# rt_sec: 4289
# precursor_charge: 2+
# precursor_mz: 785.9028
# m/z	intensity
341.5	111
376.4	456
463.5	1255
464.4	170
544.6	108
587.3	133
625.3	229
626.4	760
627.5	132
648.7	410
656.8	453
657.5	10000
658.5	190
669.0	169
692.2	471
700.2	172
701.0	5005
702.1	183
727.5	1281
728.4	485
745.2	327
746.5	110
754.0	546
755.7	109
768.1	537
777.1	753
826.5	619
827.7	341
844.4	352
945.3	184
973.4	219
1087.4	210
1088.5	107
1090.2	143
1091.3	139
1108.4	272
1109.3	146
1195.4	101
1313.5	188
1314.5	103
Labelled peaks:
376.4	y1
463.5	y2
626.4	y3
727.5	y4
826.5	y5
973.4	y6
1087.4	y7
657.5	y9++
701.0	y10++
745.2	b7
844.4	b8
1108.4	b10
1195.4	b11
464.4	y2 isotope
627.5	y3 isotope
728.4	y4 isotope
827.7	y5 isotope
1088.5	y7 isotope
1109.3	b10 isotope
Possible peptides:
1. AVSPENM[+15.9949]VTYSK[+229.1629], firm
Modified residues: oxidation on M7 and a TMT 6/10/11-plex tag on K12
Formula: C65[13C]4H112N15[15N]O23S
Mass error: -0.1 ppm
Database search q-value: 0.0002
Organism: Mus musculus

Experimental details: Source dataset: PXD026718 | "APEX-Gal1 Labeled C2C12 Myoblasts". Organism of origin: Mus musculus. Sample conditions: strain: C2C12; material: myoblast cells; treatment: APEX-galectin-1 proximity labeling; extract: streptavidin enrichment of biotinylated proteins. For digestion, trypsin was used. These are CID spectra acquired on Orbitrap Fusion. Fragment tolerance: 0.5 m/z.